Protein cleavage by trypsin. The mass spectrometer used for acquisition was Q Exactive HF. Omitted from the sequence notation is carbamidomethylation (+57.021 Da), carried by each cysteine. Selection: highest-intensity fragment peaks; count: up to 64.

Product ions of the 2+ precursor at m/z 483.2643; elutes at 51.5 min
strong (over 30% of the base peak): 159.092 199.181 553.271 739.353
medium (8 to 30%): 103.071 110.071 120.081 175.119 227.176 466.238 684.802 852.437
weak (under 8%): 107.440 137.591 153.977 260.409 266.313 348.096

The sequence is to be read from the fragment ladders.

Precursor (2+) at m/z 483.2643: neutral mass 964.514 Da.

In the y series, reading runs from the C-terminus and begins at water plus a proton (19.018):
y1 175.119: +156.101 = R
y 466.238: +291.119 = maybe Q + Y; order not shown
y 553.271: +87.033 = S
y 739.353: +186.082 = W
y 852.437: +113.084 = L/I
MH+ exceeds the last y ion by 113.08, corresponding to L/I

That gives LLWS<gap 291.119>R; these steps do not settle the rest. I and L are not distinguished.

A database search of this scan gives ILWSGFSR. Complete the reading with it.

291.119 = GFS (calculated 291.122)
The whole peptide comes to 964.513 Da, against 964.514 measured.

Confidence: 99%
Annotation:
739.35: y6
199.18: a2
553.27: y5
159.09: imm W
175.12: y1
852.44: y7
227.18: b2
120.08: imm F
466.24: y4